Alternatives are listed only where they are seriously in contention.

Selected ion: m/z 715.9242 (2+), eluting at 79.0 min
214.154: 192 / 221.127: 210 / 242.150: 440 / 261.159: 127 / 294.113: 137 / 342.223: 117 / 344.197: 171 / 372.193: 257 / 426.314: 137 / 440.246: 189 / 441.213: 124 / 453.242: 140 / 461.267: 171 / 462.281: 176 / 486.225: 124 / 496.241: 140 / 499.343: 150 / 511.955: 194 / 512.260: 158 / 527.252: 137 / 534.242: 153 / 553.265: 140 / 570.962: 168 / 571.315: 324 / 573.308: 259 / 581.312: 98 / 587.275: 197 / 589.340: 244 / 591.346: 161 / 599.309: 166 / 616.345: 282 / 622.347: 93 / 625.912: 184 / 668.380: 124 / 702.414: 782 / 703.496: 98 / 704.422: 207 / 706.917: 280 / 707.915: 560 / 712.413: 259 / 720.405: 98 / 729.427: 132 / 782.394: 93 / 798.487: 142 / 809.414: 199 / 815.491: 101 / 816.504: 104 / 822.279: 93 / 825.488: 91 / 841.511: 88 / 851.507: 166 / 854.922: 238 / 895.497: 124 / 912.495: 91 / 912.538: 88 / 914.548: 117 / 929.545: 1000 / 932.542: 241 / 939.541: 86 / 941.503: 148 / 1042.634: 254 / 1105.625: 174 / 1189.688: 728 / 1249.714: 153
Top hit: QLFLNIIQNSLK (confidence 99%)
PTMs: none
Molecular formula: C66H111N17O18
Intensity explained: 46%
Bond coverage: 7 of 11
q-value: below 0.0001
Taxon: Flavobacterium johnsoniae
Neutral mass: 1429.834 Da
Order not shown by the fragments: Q1-L2, N9-K12
Peaks accounted for: 929.55 y8 | 702.41 y6 | 1189.69 y10 | 242.15 b2 | 571.32 y5-H2O | 616.35 b5 | 706.92 precursor-H2O 2+ | 712.41 b6-NH3 | 372.19 b3-NH3 | 1042.63 y9 | 589.34 y5 | 214.15 a2 | 461.27 y4 | 599.31 b5-NH3 | 798.49 y7-NH3 | 729.43 b6 | 261.16 int LF | 815.49 y7 | 825.49 b7-NH3

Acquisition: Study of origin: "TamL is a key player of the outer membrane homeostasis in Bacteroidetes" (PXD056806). Taxon: Flavobacterium johnsoniae. Proteolysis: trypsin. Mass spectrometer used: timsTOF Pro.